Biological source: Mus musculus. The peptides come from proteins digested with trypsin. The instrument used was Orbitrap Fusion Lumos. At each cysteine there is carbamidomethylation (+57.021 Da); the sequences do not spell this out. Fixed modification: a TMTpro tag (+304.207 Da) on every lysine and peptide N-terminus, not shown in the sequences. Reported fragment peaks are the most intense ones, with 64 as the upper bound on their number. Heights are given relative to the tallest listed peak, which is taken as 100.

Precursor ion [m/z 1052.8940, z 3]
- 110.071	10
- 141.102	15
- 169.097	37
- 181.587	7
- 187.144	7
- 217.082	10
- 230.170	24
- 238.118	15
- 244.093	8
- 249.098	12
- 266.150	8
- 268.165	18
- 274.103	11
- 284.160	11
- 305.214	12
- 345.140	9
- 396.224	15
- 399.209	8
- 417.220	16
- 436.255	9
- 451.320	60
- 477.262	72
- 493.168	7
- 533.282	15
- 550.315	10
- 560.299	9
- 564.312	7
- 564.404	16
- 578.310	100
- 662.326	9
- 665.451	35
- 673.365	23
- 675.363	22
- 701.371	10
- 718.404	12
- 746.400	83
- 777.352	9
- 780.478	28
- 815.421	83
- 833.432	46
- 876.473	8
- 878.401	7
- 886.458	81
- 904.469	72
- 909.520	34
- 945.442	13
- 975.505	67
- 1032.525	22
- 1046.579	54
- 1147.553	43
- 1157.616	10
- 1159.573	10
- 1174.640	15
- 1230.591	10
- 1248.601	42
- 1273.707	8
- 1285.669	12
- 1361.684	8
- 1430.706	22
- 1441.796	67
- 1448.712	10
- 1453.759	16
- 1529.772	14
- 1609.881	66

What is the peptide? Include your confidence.
* GDTPASAAGDTLSVPAPAVQHEDTIK: 99%

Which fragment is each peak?
578.310 -> b3, 815.421 -> b6-H2O, 746.400 -> b5, 886.458 -> b7-H2O, 477.262 -> b2, 904.469 -> b7, 975.505 -> b8, 1441.796 -> y10, 1609.881 -> y12, 451.320 -> y1, 1046.579 -> y6, 833.432 -> b6, 1147.553 -> b10, 1248.601 -> b11, 169.097 -> internal PA, 665.451 -> y3, 909.520 -> y5, 780.478 -> y4, 675.363 -> b4, 1430.706 -> b13-H2O, 1032.525 -> b9, 268.165 -> internal VPA, 564.404 -> y2, 396.224 -> internal PAVQ, 141.102 -> internal PA-CO, 533.282 -> internal PAVQH, 1174.640 -> y7, 1529.772 -> b14-H2O, 305.214 -> intact tag, 718.404 -> a5, 284.160 -> internal SVP, 274.103 -> internal GDT, 1157.616 -> y7-NH3, 1230.591 -> b11-H2O, 550.315 -> a3, 110.071 -> imm(H), 217.082 -> internal DT, 1448.712 -> b13, 560.299 -> b3-H2O, 662.326 -> internal PAVQHE, 345.140 -> internal AGDT, 436.255 -> internal PAPAV, 266.150 -> internal PAP, 1273.707 -> y8, 1361.684 -> b12, 876.473 -> a7, 244.093 -> internal AGD, 564.312 -> internal PAPAVQ

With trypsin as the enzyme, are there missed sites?
Missed cleavages: none.

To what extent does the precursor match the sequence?
The mass error is +0.2 ppm, as the calculated m/z is 1052.8938.

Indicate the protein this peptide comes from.
Isoform 2 of MICOS complex subunit Mic60 (Immt, Q8CAQ8-2), residues 133 to 158; it is shared, with other genes numbering 5.

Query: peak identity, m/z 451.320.
Identity of m/z 451.320: y1 - the last residue (K), charge 1+.